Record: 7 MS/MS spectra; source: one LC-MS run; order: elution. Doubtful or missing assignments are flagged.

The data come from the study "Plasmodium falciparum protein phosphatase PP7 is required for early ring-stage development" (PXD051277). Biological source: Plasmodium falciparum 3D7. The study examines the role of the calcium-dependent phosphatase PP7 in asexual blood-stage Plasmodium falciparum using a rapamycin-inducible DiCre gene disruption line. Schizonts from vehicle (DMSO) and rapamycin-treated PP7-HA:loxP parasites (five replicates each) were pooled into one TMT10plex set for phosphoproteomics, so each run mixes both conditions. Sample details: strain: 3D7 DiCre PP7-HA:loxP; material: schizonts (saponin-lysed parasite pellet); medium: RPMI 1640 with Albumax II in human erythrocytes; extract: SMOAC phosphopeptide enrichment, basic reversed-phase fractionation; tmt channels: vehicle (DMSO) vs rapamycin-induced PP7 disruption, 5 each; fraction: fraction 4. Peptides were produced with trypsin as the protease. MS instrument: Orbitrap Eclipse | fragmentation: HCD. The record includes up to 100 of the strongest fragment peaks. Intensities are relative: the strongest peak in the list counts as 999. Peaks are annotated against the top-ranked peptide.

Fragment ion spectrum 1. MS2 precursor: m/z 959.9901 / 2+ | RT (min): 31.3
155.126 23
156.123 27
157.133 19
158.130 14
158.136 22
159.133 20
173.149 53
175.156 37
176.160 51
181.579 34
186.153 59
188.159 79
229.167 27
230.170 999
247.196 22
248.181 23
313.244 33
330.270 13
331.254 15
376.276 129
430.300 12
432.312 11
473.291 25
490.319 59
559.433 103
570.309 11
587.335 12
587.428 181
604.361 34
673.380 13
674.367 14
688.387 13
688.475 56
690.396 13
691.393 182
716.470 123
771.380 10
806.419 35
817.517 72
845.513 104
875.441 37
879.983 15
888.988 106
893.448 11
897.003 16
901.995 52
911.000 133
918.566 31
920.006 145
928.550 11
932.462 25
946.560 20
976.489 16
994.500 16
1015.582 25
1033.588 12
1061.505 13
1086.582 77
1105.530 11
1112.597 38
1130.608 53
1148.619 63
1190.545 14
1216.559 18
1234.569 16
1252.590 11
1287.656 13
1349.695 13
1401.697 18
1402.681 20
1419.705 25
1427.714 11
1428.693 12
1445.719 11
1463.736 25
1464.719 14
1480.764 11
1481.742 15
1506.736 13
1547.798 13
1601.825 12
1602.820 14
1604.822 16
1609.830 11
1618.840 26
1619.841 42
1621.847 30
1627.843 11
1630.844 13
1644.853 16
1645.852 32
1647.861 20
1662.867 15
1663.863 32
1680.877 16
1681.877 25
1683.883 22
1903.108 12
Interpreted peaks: whole tag (230.170) | y1 (376.276) | y2-NH3 (473.291) | y2 (490.319) | a1 (559.433) | y3-NH3 (587.335) | b1 (587.428) | y3 (604.361) | y4-H2O (673.380) | y4-NH3 (674.367) | a2 (688.475) | y4 (691.393) | b2 (716.470) | y5 (806.419) | a3 (817.517) | b3 (845.513) | y6-H3PO4 (875.441) | p-H3PO4++ (911.000) | a4 (918.566) | b4-H2O (928.550) | b4 (946.560) | y7-H3PO4 (976.489) | b5-H3PO4 (1015.582) | y8-H3PO4 (1105.530) | b6-H3PO4 (1130.608) | y9-H3PO4 (1234.569) | b9-H3PO4 (1445.719)
Possible identities: {"[TMT6plex]-K[TMT6plex]EETS[Phospho]DSNNK[TMT6plex]": 0.80, "[TMT6plex]-K[TMT6plex]EET[Phospho]SDSNNK[TMT6plex]": 0.20}
Positional isomers that this scan does not fully resolve.

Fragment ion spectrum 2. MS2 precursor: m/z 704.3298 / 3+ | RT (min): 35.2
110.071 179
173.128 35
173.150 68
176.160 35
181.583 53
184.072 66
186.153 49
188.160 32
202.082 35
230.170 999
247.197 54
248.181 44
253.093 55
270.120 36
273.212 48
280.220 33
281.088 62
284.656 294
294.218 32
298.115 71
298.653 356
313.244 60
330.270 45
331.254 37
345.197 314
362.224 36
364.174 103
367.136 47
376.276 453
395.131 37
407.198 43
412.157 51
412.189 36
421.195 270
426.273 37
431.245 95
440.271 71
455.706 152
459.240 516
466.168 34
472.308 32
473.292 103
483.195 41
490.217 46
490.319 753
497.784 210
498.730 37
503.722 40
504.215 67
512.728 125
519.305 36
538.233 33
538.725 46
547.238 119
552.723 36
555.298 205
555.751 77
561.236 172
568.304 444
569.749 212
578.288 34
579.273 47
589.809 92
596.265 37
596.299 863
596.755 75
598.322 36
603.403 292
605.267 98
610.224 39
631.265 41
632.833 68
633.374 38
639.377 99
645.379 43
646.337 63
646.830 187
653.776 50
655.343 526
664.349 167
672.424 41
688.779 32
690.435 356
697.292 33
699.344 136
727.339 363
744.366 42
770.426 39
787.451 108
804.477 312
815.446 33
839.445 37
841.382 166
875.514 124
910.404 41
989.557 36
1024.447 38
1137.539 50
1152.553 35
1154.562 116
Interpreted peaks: immonium H (110.071) | NS-H2O internal (184.072) | NS internal (202.082) | whole tag (230.170) | b3++ (298.653) | b1 (345.197) | b4++ (364.174) | y1 (376.276) | b5-H2O++ (412.189) | b5++ (421.195) | a2 (431.245) | b6-H3PO4++ (455.706) | b2 (459.240) | y2-H2O (472.308) | y2-NH3 (473.292) | y2 (490.319) | b7-H3PO4++ (512.728) | a3 (568.304) | b8-H3PO4++ (569.749) | b3-H2O (578.288) | b3-NH3 (579.273) | b3 (596.299) | y3 (603.403) | b9-H3PO4++ (605.267) | b8-NH3++ (610.224) | y4-H2O (672.424) | y4 (690.435) | a4 (699.344) | b4 (727.339) | y5-NH3 (787.451) | y5 (804.477) | b5 (841.382) | y6 (875.514) | b6-H3PO4 (910.404) | y7 (989.557) | b7-H3PO4 (1024.447)
Possible identities: {"[TMT6plex]-DNHMNS[Phospho]NNANSLNK[TMT6plex]": 0.99}
Modified residues: a TMT 6/10/11-plex tag on the N-terminus, phosphorylation on S6 and a TMT 6/10/11-plex tag on K14 | Precursor mass error: +0.3 ppm | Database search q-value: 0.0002

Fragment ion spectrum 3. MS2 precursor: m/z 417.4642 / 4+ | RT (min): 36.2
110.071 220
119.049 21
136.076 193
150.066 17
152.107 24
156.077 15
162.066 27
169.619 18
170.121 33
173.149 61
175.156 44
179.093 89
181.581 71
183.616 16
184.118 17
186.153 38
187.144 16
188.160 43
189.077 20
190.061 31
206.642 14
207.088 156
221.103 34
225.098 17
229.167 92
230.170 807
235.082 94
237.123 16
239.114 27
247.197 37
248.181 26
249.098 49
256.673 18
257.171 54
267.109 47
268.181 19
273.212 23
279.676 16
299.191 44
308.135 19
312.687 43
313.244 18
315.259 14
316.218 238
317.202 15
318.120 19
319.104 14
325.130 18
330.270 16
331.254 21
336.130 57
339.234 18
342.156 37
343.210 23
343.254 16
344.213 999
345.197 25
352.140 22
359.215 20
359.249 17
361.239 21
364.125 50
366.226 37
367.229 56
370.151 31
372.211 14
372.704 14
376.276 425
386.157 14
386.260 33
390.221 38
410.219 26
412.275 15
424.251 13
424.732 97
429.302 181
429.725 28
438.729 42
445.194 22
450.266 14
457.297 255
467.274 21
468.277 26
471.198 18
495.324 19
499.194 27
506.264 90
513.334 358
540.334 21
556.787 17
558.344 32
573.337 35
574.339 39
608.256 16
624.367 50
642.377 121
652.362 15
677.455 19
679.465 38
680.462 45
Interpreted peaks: immonium H (110.071) | immonium Y (136.076) | whole tag (230.170) | HE-CO internal (239.114) | HE-H2O internal (249.098) | y2++ (257.171) | HE internal (267.109) | y3-H2O++ (312.687) | a1 (316.218) | b1 (344.213) | y1-NH3 (359.249) | y1 (376.276) | y4++ (390.221) | y5-H3PO4++ (424.732) | a2 (429.302) | b2 (457.297) | y2-H2O (495.324) | y6-H3PO4++ (506.264) | y2 (513.334) | b3-H2O (540.334) | y7-H3PO4++ (556.787) | b3 (558.344) | y3-H2O (624.367) | y3 (642.377)
Possible identities: {"[TMT6plex]-NLTYS[Phospho]HEHK[TMT6plex]": 0.98}
Modified residues: a TMT 6/10/11-plex tag on the N-terminus, phosphorylation on S5 and a TMT 6/10/11-plex tag on K9 | Precursor mass error: -0.3 ppm

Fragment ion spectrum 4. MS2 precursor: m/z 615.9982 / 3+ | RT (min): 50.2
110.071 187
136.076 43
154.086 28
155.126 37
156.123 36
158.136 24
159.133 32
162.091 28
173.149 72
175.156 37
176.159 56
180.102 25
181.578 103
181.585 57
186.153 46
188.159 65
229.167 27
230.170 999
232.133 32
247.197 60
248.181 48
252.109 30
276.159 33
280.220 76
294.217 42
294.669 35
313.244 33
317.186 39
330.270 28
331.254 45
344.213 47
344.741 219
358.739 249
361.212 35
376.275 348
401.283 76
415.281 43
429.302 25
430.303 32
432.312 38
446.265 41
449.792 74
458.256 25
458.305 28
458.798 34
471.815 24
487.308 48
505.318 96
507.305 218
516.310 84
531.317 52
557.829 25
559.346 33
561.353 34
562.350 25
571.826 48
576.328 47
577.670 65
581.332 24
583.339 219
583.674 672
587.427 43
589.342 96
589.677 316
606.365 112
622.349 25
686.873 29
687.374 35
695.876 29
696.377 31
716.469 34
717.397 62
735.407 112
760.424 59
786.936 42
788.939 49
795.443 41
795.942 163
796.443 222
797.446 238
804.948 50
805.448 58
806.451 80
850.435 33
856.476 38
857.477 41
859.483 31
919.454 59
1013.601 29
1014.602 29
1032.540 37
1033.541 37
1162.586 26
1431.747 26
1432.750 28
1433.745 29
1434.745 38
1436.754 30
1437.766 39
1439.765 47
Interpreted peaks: whole tag (230.170) | b1++ (294.217) | b2++ (358.739) | y1 (376.275) | b3++ (415.281) | b4-H3PO4++ (449.792) | y2-H2O (487.308) | y2 (505.318) | b5-H3PO4++ (507.305) | b6-H3PO4++ (571.826) | p-H3PO4+++ (583.339) | b1 (587.427) | y3-NH3 (589.342) | y3 (606.365) | b7-H3PO4++ (622.349) | b8-H3PO4++ (686.873) | b8-H3PO4++ M+1 (687.374) | b2 (716.469) | y4-H2O (717.397) | y4 (735.407) | y5 (850.435) | y6-H3PO4 (919.454) | b5-H3PO4 (1013.601) | b5-H3PO4 M+1 (1014.602) | y7-H3PO4 (1032.540) | y7-H3PO4 M+1 (1033.541)
Possible identities: {"[TMT6plex]-K[TMT6plex]EIS[Phospho]DETEK[TMT6plex]": 0.99}
Modified residues: a TMT 6/10/11-plex tag on the N-terminus, a TMT 6/10/11-plex tag on K1, phosphorylation on S4 and a TMT 6/10/11-plex tag on K9 | Precursor mass error: -0.7 ppm

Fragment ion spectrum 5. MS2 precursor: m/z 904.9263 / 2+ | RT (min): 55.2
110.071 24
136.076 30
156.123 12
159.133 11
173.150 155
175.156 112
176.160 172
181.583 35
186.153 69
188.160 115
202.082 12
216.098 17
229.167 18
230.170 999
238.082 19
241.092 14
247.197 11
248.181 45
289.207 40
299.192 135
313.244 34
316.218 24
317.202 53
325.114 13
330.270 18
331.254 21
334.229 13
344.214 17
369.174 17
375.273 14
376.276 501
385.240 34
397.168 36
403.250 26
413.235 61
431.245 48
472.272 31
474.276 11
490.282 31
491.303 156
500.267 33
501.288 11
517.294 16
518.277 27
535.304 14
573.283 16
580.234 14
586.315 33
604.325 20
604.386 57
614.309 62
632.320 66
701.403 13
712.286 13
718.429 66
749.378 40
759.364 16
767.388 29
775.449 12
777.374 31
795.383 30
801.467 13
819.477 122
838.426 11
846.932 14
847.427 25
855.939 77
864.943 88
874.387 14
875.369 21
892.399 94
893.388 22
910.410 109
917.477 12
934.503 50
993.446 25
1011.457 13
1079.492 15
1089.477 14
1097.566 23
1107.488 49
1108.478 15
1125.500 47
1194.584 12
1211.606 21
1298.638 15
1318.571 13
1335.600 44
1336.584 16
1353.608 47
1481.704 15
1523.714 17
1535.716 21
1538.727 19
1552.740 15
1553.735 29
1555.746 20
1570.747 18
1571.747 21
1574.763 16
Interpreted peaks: immonium Y (136.076) | whole tag (230.170) | a1 (369.174) | y1 (376.276) | b1 (397.168) | b2-H3PO4 (413.235) | y2-NH3 (474.276) | y2 (491.303) | b3-H3PO4 (500.267) | b3-H2O (580.234) | y3 (604.386) | b4-H3PO4 (614.309) | y4-NH3 (701.403) | b4 (712.286) | y4 (718.429) | b5-H3PO4 (777.374) | y5-H2O (801.467) | y5 (819.477) | p-H3PO4++ (855.939) | b6-H3PO4 (892.399) | y6-NH3 (917.477) | y6 (934.503) | b7-H3PO4 (993.446) | y7 (1097.566) | b8-H3PO4 (1107.488) | y8-NH3 (1194.584) | y8 (1211.606) | y9 (1298.638) | b10-H3PO4 (1335.600)
Possible identities: {"[TMT6plex]-S[Phospho]NSNYDTNIDK[TMT6plex]": 0.70, "[TMT6plex]-SNS[Phospho]NYDTNIDK[TMT6plex]": 0.25}
Positional isomers that this scan does not fully resolve.

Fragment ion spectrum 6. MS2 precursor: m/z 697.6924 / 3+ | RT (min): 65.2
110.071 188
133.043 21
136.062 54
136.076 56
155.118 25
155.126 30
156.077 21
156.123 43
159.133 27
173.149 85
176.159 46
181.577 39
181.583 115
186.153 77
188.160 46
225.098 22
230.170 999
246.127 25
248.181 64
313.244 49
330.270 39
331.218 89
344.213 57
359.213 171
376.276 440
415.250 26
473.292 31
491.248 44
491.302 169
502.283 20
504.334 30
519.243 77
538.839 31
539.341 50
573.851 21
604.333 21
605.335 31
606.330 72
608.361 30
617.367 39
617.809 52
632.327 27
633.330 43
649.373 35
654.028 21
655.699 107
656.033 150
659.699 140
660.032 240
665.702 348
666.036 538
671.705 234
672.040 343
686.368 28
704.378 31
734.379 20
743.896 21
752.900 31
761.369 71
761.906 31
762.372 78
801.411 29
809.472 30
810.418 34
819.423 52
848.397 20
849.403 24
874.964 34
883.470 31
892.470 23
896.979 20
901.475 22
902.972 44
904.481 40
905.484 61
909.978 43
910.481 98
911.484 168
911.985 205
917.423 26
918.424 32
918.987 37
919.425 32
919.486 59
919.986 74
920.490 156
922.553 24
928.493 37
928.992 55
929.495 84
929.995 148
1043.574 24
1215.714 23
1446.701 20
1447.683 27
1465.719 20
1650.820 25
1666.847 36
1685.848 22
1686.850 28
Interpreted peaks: immonium C(cam) (133.043) | whole tag (230.170) | a1 (331.218) | b1 (359.213) | y1 (376.276) | y2-H2O (473.292) | a2 (491.248) | y2 (491.302) | b2 (519.243) | y5++ (538.839) | a3 (604.333) | y3 (606.330) | b3 (632.327) | b4 (761.369) | b5 (848.397) | b10-H2O++ (849.403) | b6-H3PO4 (917.423)
Possible identities: {"[TMT6plex]-EC[Carbamidomethyl]LESS[Phospho]LK[TMT6plex]DDK[TMT6plex]": 0.85, "[TMT6plex]-EC[Carbamidomethyl]LES[Phospho]SLK[TMT6plex]DDK[TMT6plex]": 0.15}
Positional isomers that this scan does not fully resolve.
Modified residues: a TMT 6/10/11-plex tag on the N-terminus, carbamidomethylation on C2, phosphorylation on S6, a TMT 6/10/11-plex tag on K8 and a TMT 6/10/11-plex tag on K11 | Precursor mass error: -1.0 ppm | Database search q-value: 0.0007

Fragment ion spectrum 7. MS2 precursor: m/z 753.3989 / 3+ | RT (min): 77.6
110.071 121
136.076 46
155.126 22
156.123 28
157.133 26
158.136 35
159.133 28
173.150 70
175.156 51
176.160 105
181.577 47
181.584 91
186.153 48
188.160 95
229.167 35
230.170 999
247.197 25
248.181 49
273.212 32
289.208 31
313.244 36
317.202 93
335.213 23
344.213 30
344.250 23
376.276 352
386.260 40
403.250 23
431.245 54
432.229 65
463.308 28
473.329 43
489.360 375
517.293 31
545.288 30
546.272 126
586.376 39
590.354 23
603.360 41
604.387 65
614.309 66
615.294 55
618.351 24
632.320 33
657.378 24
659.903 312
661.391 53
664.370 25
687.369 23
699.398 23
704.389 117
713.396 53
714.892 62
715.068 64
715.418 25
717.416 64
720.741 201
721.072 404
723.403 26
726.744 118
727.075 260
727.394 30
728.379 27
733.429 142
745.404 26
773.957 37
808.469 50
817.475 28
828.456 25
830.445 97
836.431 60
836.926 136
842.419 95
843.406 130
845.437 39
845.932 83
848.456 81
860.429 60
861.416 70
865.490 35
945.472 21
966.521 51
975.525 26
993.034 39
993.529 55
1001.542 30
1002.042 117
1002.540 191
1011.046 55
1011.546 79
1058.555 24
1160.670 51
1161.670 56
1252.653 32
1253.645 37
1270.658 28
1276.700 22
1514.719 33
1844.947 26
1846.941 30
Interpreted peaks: whole tag (230.170) | a1 (289.208) | b1 (317.202) | y1 (376.276) | a2 (403.250) | b2 (431.245) | y2 (489.360) | a3 (517.293) | b3 (545.288) | y3-H2O (586.376) | y6++ (603.360) | y3 (604.387) | b4-H3PO4 (614.309) | y7++ (659.903) | y4-H2O (715.418) | y8++ (717.416) | p-H3PO4+++ (720.741) | p-H3PO4+++ M+1 (721.072) | b5-H3PO4 (727.394) | y4 (733.429) | y9++ (773.957) | y10-H3PO4++ (808.469) | y5-H2O (830.445) | b11-H3PO4++ (836.431) | b6-H3PO4 (842.419) | y5 (848.456) | y11-H3PO4++ (865.490)
Possible identities: {"[TMT6plex]-SNNS[Phospho]IDLK[TMT6plex]DEDIK[TMT6plex]": 0.99}
Modified residues: a TMT 6/10/11-plex tag on the N-terminus, phosphorylation on S4, a TMT 6/10/11-plex tag on K8 and a TMT 6/10/11-plex tag on K13 | Precursor mass error: -2.8 ppm